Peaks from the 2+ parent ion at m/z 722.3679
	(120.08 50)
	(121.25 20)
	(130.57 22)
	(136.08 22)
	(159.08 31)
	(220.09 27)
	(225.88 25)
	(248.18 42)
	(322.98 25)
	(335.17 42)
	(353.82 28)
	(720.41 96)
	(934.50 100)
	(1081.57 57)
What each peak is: 720.41 y6, 934.50 y8, 1081.57 y9, 159.08 b2, 120.08 imm. F
Call: SAGFFDVFEVVAR (high)
Mods: none | Elemental formula: C68H98N16O19 | Precursor error: +1.3 ppm | Source protein: Protein melted isoform X1 (LOC113504521, A0A7E5WPL5) | Residues: 797-809 | Observed mass: 1442.721 Da

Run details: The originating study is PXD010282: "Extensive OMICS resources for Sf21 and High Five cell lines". The study's record names Spodoptera frugiperda and Trichoplusia ni. Sample conditions: strain: High Five; material: cells; extract: tryptic peptides, high pH reversed-phase prefractionated; method: MaxQuant Andromeda peak list, HCD FTMS. The protease here was trypsin. Multiply charged fragments may be listed at their singly charged m/z, since the data were charge-deconvoluted.